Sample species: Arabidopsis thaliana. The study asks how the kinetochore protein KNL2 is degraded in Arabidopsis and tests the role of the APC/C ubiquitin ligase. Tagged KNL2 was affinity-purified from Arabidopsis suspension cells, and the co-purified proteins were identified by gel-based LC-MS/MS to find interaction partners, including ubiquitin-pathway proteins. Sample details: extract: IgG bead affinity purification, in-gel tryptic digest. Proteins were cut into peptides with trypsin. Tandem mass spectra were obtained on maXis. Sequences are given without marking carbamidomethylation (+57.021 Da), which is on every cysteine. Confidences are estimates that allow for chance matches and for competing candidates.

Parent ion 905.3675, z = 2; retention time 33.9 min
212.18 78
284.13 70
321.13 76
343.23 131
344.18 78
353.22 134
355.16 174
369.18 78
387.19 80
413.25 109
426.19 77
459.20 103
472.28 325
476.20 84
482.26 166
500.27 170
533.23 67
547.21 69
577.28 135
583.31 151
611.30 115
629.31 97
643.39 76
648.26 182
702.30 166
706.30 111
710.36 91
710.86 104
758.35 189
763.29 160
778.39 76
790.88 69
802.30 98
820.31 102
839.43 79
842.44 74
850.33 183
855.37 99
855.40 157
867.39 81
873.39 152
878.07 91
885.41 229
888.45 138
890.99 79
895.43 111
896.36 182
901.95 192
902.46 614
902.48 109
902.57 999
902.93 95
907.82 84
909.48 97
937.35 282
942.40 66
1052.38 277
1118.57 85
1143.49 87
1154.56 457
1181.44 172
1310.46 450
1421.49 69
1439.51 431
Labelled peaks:
* 353.22 = b4-18
* 472.28 = a5
* 482.26 = b5-18
* 500.27 = b5
* 533.23 = y4
* 611.30 = b6-18
* 629.31 = b6
* 648.26 = y5
* 758.35 = b7
* 763.29 = y6
* 820.31 = y14(2+)
* 850.33 = y7
* 855.37 = b8-18
* 873.39 = b8
* 896.36 = p-18(2+)
* 937.35 = y8
* 942.40 = b9-18
* 1052.38 = y9
* 1181.44 = y10
* 1310.46 = y11
* 1421.49 = y12-18
* 1439.51 = y12
Match: GLSLEEEDSSDDDENR [high]
Modifications: none | Chemical formula: C69H108N20O37 | Monoisotopic mass: 1808.7184 Da | Mass error: +1.1 ppm | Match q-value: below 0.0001